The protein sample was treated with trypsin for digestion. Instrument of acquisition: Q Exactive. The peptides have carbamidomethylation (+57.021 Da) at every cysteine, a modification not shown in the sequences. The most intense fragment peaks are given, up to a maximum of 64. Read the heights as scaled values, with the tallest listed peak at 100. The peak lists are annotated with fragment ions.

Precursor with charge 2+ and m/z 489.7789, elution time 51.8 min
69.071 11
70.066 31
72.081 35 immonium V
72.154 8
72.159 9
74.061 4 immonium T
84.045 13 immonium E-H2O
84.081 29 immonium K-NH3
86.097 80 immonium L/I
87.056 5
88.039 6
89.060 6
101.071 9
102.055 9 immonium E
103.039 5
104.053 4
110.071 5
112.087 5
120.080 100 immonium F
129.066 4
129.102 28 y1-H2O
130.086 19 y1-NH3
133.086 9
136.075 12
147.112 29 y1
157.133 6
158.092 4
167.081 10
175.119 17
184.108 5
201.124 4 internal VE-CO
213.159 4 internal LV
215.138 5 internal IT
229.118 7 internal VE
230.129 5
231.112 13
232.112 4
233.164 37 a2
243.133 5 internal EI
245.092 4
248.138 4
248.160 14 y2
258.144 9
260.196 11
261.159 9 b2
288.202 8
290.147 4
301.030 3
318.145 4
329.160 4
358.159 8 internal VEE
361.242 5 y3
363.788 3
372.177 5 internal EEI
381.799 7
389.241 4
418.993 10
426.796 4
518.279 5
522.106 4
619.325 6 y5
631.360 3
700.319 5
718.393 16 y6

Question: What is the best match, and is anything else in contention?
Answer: FLVEEITK
Confidence in the match: high, 95%

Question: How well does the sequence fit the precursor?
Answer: Referenced to the computed m/z of 489.7790, the error is -0.1 ppm.